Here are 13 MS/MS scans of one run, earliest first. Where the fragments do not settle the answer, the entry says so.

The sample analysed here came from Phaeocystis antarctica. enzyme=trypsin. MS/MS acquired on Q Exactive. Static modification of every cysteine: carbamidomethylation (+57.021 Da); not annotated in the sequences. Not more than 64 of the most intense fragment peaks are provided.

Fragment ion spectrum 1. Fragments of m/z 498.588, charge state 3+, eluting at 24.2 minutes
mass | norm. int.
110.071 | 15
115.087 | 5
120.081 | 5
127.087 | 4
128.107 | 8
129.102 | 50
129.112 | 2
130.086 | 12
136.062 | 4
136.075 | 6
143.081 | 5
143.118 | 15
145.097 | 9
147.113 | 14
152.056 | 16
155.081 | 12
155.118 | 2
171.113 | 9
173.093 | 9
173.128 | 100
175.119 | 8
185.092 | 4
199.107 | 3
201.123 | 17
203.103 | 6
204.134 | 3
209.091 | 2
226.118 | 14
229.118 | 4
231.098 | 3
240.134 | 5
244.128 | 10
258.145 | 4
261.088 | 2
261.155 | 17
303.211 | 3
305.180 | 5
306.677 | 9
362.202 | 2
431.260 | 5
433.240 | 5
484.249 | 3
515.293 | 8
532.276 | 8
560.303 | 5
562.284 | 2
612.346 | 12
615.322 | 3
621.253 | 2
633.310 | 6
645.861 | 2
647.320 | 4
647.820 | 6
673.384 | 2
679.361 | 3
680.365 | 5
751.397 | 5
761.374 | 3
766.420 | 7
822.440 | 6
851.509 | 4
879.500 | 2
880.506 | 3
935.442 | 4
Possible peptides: {"TVTEKDM(+15.99)IEAVNK": "confident"}
Share of listed intensity explained: 48%; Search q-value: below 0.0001; From protein: AAA+ ATPase domain-containing protein (PANT1444_LOCUS8066, A0A7S0EFG5); Position in protein: 186-198
Fragment ions:
  129.10 y1-H2O
  130.09 y1-NH3
  147.11 y1
  173.13 a2
  201.12 b2
  244.13 y2-NH3
  261.16 y2
  431.26 y4
  532.28 y9++
  560.30 y5
  615.32 y11-CH4SO++
  647.32 y11++
  647.82 y11++ isotope
  673.38 y6
  935.44 y8

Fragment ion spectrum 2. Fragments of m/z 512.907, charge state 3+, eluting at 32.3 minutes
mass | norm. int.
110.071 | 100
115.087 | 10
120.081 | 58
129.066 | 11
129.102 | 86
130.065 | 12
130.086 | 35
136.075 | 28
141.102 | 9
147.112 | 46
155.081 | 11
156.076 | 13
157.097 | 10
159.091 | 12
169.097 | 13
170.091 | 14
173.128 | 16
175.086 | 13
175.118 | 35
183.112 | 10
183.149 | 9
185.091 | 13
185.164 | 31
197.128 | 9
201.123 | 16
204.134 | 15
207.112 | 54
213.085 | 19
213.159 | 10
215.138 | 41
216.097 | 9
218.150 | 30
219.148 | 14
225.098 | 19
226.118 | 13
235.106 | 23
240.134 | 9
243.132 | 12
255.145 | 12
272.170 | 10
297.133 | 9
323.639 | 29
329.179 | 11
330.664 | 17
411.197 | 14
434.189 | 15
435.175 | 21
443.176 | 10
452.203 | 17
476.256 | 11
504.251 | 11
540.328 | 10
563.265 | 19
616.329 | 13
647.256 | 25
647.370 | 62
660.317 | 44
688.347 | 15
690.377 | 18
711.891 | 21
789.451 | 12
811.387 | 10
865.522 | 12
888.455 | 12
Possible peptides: {"QWHPDVNPSEEAK": "probable"}
Share of listed intensity explained: 40%; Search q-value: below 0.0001; From protein: Uncharacterized protein (PANT1444_LOCUS21585, A0A7S0NGF3); Position in protein: 77-89
Fragment ions:
  110.07 imm H
  129.10 y1-H2O
  130.09 y1-NH3
  147.11 y1
  159.09 imm W
  201.12 y2-NH3
  218.15 y2
  297.13 b2-H2O
  323.64 b5-H2O++
  329.18 y3-H2O
  330.66 y6++
  434.19 b3-H2O
  435.18 b3-NH3
  443.18 internal PSEE
  452.20 b3
  563.27 y5
  647.26 b5-NH3
  660.32 y6

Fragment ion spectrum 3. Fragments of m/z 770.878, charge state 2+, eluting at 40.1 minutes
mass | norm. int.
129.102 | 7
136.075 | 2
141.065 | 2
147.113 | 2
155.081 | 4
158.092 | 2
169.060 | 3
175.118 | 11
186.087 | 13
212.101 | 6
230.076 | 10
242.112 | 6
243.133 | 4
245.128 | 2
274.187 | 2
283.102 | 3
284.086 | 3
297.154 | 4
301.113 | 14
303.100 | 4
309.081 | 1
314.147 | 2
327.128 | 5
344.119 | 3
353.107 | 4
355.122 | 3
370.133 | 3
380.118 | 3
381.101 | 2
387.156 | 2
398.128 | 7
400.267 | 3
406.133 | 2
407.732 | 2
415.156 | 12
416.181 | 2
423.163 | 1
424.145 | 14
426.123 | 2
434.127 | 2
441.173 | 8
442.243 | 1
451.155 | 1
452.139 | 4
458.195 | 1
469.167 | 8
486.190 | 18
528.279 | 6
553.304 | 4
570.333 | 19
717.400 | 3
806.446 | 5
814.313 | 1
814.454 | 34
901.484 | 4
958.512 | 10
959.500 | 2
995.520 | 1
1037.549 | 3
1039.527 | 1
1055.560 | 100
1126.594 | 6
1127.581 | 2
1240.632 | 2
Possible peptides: {"ANDNAPGSPFPAQVR": "confident"}
Share of listed intensity explained: 76%; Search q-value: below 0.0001; From protein: DCD domain-containing protein (PANT1444_LOCUS12417, A0A7S0EU48); Position in protein: 107-121
Fragment ions:
  155.08 internal PG
  158.09 a2
  169.06 b2-NH3
  175.12 y1
  186.09 b2
  230.08 internal ND
  242.11 internal PGS
  245.13 internal PF
  274.19 y2
  283.10 b3-H2O
  284.09 b3-NH3
  297.15 internal PAQ
  301.11 b3
  344.12 internal NDN
  398.13 b4-NH3
  407.73 y7++
  415.16 b4
  442.24 y8-H2O++
  458.20 a5
  469.17 b5-NH3
  486.19 b5
  528.28 y10++
  553.30 y5-NH3
  570.33 y5
  717.40 y6
  814.45 y7
  901.48 y8
  958.51 y9
  1037.55 y10-H2O
  1055.56 y10
  1126.59 y11
  1240.63 y12

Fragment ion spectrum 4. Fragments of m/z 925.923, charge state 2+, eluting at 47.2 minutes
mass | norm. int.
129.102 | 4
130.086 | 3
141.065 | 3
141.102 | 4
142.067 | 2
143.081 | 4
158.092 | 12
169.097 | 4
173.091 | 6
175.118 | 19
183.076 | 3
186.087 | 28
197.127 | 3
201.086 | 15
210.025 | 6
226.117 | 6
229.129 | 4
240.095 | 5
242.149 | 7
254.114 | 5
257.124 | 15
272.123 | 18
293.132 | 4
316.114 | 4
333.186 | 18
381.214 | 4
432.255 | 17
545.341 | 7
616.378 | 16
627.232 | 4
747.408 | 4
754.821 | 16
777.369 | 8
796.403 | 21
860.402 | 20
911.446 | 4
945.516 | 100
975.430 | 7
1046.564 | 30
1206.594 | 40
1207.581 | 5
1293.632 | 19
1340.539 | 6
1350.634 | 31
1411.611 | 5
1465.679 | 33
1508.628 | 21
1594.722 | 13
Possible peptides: {"NAAEDGSCTPTMAIVSAR": "confident"}
Share of listed intensity explained: 77%; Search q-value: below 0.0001
Fragment ions:
  143.08 internal AA
  158.09 a2
  173.09 internal AE-CO
  175.12 y1
  183.08 internal AE-H2O
  186.09 b2
  201.09 internal AE
  229.13 a3
  240.10 b3-NH3
  254.11 internal AAE-H2O
  257.12 b3
  272.12 internal AAE
  316.11 internal AED
  333.19 y3
  432.26 y4
  545.34 y5
  616.38 y6
  627.23 b7-H2O
  747.41 y7
  860.40 y17-NH3++
  945.52 y9
  1046.56 y10
  1206.59 y11
  1293.63 y12
  1350.63 y13
  1465.68 y14
  1594.72 y15

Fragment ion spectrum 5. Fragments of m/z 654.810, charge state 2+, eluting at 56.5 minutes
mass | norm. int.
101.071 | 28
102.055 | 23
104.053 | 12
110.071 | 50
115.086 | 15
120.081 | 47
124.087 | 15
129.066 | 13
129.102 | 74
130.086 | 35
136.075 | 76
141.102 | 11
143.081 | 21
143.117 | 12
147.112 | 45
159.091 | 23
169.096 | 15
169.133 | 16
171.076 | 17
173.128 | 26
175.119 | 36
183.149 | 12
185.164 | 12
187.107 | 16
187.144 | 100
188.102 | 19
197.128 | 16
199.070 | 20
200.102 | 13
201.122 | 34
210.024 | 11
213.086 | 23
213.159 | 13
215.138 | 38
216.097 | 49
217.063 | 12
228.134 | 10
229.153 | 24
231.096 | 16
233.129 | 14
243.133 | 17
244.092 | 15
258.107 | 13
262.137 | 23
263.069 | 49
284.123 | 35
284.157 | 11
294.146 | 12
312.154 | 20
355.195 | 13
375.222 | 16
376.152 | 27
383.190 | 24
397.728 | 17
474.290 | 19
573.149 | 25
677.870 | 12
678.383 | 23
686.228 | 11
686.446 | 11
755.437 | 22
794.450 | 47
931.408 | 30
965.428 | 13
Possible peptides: {"TLENELEWM(+15.99)K": "probable"}
Share of listed intensity explained: 25%; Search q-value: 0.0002
Fragment ions:
  102.06 imm E
  104.05 imm M
  129.10 y1-H2O
  130.09 y1-NH3
  147.11 y1
  159.09 imm W
  187.14 a2
  197.13 b2-H2O
  215.14 b2
  294.15 y2
  965.43 y7

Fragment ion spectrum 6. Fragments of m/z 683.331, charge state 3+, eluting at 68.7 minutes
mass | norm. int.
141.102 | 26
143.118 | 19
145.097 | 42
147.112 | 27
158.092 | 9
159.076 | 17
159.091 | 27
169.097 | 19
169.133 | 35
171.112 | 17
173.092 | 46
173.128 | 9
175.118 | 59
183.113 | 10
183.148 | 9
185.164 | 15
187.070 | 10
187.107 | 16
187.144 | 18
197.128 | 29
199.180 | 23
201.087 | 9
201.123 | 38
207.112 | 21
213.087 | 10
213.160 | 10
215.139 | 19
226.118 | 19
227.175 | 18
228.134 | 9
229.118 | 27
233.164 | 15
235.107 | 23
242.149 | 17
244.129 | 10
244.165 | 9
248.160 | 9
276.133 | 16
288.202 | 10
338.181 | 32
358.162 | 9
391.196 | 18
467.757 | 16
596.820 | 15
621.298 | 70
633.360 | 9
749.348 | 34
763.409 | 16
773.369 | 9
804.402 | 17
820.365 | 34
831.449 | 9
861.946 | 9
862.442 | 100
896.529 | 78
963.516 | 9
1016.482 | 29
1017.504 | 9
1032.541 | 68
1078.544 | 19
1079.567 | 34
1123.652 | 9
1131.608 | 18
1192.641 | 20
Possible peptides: {"FQSAEELLNPVAEDGTEAK": "possible"}
Fragment ions:
  147.11 y1
  201.12 y2-NH3
  244.13 y5-H2O++
  276.13 b2
  820.37 y8
  1016.48 y10

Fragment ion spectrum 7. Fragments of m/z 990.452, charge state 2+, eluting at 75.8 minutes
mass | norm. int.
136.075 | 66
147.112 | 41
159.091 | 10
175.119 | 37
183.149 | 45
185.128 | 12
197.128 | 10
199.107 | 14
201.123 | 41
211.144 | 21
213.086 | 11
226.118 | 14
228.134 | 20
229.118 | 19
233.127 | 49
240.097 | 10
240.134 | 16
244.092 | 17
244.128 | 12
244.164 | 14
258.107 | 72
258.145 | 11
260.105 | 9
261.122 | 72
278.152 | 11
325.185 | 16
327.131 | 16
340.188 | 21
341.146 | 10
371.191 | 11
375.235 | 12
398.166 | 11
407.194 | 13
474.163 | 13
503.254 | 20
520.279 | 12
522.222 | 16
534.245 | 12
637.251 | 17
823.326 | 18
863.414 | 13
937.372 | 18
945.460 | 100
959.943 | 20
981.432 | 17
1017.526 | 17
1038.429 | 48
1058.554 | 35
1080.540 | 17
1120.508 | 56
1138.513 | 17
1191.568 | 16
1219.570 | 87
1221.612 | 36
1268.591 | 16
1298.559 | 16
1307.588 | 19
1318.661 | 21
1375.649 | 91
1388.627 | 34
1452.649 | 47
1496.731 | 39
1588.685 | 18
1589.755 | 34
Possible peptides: {"DGAM(+15.99)TLGVVEGAESLAQCR": "probable"}
Share of listed intensity explained: 21%; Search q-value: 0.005; From protein: Uncharacterized protein (PANT1444_LOCUS9511, A0A7S0EJA9); Position in protein: 47-65
Fragment ions:
  175.12 y1
  244.09 b3
  327.13 b4-CH4SO
  474.16 b5-H2O
  534.25 y4
  863.41 y7
  1120.51 y10
  1219.57 y11
  1318.66 y12
  1375.65 y13
Further peaks fit a co-eluting peptide: AADILSSTYLPTEQDSLR (2+, m/z 990.50): b3 258.11, b4 371.19, y3 375.24, y8 945.46, y9 1058.55, y10 1221.61

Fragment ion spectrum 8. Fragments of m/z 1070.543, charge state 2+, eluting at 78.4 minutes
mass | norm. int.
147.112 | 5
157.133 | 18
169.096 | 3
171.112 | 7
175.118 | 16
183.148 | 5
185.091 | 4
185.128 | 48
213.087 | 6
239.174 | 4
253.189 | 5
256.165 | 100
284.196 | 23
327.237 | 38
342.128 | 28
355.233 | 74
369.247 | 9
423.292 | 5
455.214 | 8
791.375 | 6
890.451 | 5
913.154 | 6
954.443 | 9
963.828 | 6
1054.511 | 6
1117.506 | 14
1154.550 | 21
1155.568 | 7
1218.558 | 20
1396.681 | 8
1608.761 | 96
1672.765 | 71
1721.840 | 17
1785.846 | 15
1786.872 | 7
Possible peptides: {"AIAVLPDEITYYNNM(+15.99)AAVR": "confident"}
Share of listed intensity explained: 91%; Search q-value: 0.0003; From protein: STI1 domain-containing protein (PANT1444_LOCUS3404, A0A7S0E4X2); Position in protein: 261-279
Fragment ions:
  157.13 a2
  171.11 internal AV
  175.12 y1
  185.09 internal PD-CO
  185.13 b2
  213.09 internal PD
  256.17 b3
  284.20 internal IAV
  327.24 a4
  342.13 internal PDE
  355.23 b4
  455.21 internal LPDE
  791.38 y7
  890.45 y8-CH4SO
  954.44 y8
  1117.51 y9
  1154.55 y10-CH4SO
  1218.56 y10
  1396.68 y12-CH4SO
  1608.76 y14-CH4SO
  1672.77 y14
  1721.84 y15-CH4SO
  1785.85 y15

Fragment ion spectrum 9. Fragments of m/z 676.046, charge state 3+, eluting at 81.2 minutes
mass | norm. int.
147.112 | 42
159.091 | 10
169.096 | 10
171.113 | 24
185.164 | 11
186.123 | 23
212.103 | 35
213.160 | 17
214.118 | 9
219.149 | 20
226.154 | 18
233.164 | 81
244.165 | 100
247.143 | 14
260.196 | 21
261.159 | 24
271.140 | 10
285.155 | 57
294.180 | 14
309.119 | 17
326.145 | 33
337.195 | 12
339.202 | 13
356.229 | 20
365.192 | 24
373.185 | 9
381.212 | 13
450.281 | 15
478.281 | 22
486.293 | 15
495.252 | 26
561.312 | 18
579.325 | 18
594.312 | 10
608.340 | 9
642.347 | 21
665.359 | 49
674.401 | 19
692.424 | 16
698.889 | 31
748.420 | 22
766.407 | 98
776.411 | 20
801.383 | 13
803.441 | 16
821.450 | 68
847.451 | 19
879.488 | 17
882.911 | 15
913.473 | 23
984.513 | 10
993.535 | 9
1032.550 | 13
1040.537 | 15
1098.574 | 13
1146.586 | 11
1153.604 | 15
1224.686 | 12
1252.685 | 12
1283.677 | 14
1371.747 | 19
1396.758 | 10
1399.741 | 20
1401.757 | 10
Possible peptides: {"LGNVFVIGQGNRPMVSLPK": "probable"}
Share of listed intensity explained: 24%; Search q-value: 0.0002; From protein: 40S ribosomal protein S4 (PANT1444_LOCUS15742, A0A7S0F2Y9); Position in protein: 232-250
Fragment ions:
  147.11 y1
  171.11 b2
  226.15 y2-H2O
  244.17 y2
  271.14 internal GNV
  285.16 b3
  642.35 y12++
  698.89 y13++
  748.42 y14++
  1283.68 y12
  1396.76 y13

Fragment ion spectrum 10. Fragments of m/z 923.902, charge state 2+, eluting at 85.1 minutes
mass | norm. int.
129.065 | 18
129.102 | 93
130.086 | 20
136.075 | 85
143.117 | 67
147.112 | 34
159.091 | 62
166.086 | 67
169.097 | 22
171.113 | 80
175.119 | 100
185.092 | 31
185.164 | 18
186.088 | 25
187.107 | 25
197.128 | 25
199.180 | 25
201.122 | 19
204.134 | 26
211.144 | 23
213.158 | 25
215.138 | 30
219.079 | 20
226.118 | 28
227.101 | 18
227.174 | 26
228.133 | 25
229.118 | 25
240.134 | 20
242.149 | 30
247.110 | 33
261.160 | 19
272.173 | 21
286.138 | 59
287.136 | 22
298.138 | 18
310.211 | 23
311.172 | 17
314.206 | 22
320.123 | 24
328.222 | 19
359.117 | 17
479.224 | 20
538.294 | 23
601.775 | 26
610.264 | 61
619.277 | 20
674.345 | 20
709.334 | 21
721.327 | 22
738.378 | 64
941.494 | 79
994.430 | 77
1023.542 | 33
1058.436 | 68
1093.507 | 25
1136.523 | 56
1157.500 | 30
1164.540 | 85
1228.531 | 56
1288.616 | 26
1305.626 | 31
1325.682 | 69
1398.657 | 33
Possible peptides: {"ADGDFLAVSM(+15.99)DVMCATK": "probable"}
Share of listed intensity explained: 26%; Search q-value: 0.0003; From protein: Glucosamine/galactosamine-6-phosphate isomerase domain-containing protein (PANT1444_LOCUS14447, A0A6T7SY00); Position in protein: 208-224
Fragment ions:
  129.10 y1-H2O
  130.09 y1-NH3
  147.11 y1
  359.12 b4
  479.22 y4
  610.26 y5
  619.28 b6
  709.33 y6
  994.43 y9-CH4SO
  1058.44 y9
  1157.50 y10
  1164.54 y11-CH4SO
  1228.53 y11

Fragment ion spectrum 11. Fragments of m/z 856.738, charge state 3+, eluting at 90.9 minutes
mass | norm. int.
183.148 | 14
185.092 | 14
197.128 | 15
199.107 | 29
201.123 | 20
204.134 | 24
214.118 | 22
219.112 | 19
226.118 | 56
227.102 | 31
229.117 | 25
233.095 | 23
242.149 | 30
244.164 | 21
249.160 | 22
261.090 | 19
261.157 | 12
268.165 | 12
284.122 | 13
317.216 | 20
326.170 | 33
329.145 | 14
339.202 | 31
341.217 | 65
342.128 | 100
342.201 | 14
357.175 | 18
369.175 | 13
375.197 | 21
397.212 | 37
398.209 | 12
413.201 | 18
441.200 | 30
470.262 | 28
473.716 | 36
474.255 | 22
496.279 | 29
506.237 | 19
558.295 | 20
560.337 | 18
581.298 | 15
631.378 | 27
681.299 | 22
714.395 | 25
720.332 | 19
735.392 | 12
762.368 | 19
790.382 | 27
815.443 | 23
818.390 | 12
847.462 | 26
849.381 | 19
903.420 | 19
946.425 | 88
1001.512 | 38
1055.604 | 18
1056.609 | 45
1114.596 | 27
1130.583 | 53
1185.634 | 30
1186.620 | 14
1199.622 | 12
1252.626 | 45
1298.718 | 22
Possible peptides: {"EMYPQLPVAEM(+15.99)GAEM(+15.99)DIASGVLGK": "possible"}
Fragment ions:
  204.13 y2
  233.10 a2
  261.09 b2
  317.22 y3
  560.34 y6
  631.38 y7
  1199.62 y13-CH4SO
Further peaks fit a co-eluting peptide: IDIQLPADYPFVPPK (2+, m/z 856.96): b2 229.12, y2 244.16, y3 341.22, b3 342.20, b4 470.26, y10 1130.58

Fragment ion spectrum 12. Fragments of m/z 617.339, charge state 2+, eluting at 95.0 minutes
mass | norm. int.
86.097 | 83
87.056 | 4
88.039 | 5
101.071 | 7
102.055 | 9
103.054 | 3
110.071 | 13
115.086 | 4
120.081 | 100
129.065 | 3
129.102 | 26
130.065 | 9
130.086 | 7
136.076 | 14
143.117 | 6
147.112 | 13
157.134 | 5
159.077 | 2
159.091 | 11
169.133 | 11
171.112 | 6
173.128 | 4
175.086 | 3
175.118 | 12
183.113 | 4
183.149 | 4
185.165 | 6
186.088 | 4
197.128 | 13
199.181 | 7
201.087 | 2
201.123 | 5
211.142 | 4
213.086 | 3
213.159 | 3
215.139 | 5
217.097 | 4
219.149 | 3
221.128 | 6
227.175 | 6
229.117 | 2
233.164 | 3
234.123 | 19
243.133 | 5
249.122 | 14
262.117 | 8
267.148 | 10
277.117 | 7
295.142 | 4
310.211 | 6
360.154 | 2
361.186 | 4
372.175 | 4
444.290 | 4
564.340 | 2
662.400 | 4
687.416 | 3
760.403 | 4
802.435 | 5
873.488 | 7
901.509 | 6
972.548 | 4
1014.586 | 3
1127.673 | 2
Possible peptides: {"NFVLLEELEK": "probable"}
Share of listed intensity explained: 56%; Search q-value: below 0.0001; From protein: UBC core domain-containing protein (PANT1444_LOCUS11090, A0A7S0ENE2); Position in protein: 14-23
Fragment ions:
  86.10 imm L/I
  87.06 a1
  102.06 imm E
  120.08 imm F
  129.10 y1-H2O
  130.09 y1-NH3
  147.11 y1
  185.17 internal VL-CO
  199.18 internal LL-CO
  213.16 internal VL
  215.14 internal LE-CO
  227.18 internal LL
  234.12 a2
  243.13 internal LE
  262.12 b2
  361.19 b3
  372.18 internal LEE
  760.40 y6
  873.49 y7
  972.55 y8

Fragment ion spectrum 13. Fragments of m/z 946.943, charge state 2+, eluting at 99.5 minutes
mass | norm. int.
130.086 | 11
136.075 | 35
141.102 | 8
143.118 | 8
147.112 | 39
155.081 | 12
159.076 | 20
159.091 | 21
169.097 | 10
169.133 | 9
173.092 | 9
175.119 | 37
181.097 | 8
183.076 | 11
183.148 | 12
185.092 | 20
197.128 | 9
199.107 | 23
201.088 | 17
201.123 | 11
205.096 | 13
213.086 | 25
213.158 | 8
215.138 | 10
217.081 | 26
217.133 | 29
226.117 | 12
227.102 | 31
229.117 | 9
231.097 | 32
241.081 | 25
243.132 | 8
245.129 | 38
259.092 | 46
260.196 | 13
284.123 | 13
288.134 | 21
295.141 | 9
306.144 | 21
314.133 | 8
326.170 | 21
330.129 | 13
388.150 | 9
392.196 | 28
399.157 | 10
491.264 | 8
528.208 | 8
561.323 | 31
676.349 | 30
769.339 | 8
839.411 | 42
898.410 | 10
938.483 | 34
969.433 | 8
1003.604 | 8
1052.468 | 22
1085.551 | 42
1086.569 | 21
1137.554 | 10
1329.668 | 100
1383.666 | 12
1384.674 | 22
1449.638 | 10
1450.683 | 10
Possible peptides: {"EEFGTPFFVYDEATLK": "probable"}
Share of listed intensity explained: 46%; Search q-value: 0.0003; From protein: Orn/DAP/Arg decarboxylase 2 N-terminal domain-containing protein (PANT1444_LOCUS11595, A0A7S0HMQ3); Position in protein: 49-64
Fragment ions:
  130.09 y1-NH3
  136.08 imm Y
  147.11 y1
  231.10 a2
  241.08 b2-H2O
  259.09 b2
  260.20 y2
  288.13 internal FGT-H2O
  306.14 internal FGT
  388.15 b3-H2O
  392.20 internal PFF
  491.26 internal PFFV
  561.32 y5
  676.35 y6
  839.41 y7
  938.48 y8
  1085.55 y9
  1329.67 y11